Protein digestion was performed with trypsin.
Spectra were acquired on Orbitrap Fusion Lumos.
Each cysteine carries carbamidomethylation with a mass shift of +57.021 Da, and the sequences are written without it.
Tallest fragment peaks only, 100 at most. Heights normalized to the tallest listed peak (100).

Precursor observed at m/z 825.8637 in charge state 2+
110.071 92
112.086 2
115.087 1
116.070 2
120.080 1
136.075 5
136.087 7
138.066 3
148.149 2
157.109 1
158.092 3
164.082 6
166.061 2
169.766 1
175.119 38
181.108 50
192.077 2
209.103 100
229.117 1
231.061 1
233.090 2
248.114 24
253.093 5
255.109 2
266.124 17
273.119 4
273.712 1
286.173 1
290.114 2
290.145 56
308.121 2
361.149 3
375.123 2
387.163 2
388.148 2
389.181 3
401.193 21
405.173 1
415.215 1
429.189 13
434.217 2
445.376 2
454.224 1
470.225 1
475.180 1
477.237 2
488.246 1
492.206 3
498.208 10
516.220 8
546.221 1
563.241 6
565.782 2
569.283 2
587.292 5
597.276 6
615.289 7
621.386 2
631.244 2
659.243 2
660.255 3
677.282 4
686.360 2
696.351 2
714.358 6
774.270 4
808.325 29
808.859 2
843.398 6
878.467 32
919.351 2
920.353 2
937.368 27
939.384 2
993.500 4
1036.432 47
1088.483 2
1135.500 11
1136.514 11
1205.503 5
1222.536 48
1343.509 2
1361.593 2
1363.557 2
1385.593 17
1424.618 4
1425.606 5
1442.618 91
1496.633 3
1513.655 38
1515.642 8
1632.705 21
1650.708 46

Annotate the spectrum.
209.103: b2 | 110.071: Imm-H | 1442.618: y13 | 290.145: y2 | 181.108: a2 | 1222.536: y11 | 1036.432: y9 | 1650.708: p | 175.119: y1 | 1513.655: y14 | 808.325: y7 | 937.368: y8 | 248.114: b3-H2O | 401.193: a4 | 1385.593: y12 | 266.124: b3 | 429.189: b4 | 1136.514: y10+i | 1135.500: y10 | 498.208: b5-H2O | 516.220: b5 | 615.289: b6 | 597.276: b6-H2O | 714.358: b7 | 843.398: b8 | 563.241: y5 | 1425.606: y13-NH3 | 136.075: Imm-Y | 1205.503: y11-NH3 | 587.292: a6 | 273.119: y2-NH3 | 677.282: y6 | 1424.618: y13-H2O | 492.206: y4 | 660.255: y6-NH3 | 158.092: y1-NH3 | 1496.633: y14-NH3 | 388.148: y3-NH3 | 1088.483: b10 | 308.121: internal GYS | 920.353: y8-H2O+i | 919.351: y8-H2O | 686.360: a7 | 112.086: Imm-R-NH3 | 290.114: internal GYS-H2O | 696.351: b7-H2O | 387.163: y3-H2O | 405.173: y3 | 475.180: y4-NH3 | 415.215: internal SVVE | 229.117: internal VE | 231.061: internal DD | 157.109: y1-H2O

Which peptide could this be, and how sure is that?
1. HAGYSVVEMNASDDR (99%)

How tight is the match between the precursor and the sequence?
Error +1.5 ppm vs. calculated m/z 825.8625.

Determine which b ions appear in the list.
b2, b3, b4, b5, b6, b7, b8 and b10.

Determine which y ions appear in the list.
y1, y2, y3, y4, y5, y6, y7, y8, y9, y10, y11, y12, y13 and y14.

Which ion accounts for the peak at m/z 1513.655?
The identity of the m/z 1513.655 peak is y14: the last 14 residues (AGYSVVEMNASDDR), charge 1+.